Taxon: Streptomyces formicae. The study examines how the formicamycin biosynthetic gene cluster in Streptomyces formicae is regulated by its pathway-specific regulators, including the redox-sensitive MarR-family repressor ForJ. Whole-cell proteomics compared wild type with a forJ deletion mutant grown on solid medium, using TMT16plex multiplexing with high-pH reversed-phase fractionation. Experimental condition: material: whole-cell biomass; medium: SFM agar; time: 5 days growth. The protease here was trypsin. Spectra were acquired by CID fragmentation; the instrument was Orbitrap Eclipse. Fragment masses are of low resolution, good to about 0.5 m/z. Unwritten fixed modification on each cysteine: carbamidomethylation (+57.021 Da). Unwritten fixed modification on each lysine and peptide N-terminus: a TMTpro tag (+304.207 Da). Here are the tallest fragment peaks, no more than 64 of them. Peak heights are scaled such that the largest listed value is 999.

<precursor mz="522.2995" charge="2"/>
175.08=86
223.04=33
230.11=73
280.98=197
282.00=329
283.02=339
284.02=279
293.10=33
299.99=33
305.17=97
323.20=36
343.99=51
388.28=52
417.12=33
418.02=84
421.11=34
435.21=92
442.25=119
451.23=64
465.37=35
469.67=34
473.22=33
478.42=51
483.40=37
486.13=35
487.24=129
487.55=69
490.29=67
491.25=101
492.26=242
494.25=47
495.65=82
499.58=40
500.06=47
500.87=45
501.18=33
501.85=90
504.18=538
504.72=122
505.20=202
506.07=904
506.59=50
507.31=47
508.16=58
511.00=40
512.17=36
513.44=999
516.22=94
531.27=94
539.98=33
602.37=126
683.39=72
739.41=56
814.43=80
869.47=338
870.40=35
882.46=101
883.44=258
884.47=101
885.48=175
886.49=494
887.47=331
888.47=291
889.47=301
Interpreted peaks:
y1 +R 175.08
y5 531.27
y6 +A 602.37
b1 +H 442.25
b4 +AGI 683.39
b6 +GE 869.47
b6++ 435.21
prec-H2O++ 513.44
b6 M+1 870.40
First choice: HAGIGER
Reliability: 90%
Molecular formula: C38[13C]7H75N13[15N]2O13
Calculated mass: 1042.5844 Da
Precursor mass error: +0.0 ppm
Explained intensity: 21%
Cleavages seen: 4 of 6
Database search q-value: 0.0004
Precursor neutral mass: 1042.584 Da
Order taken from the database: G3-I4, G5-E6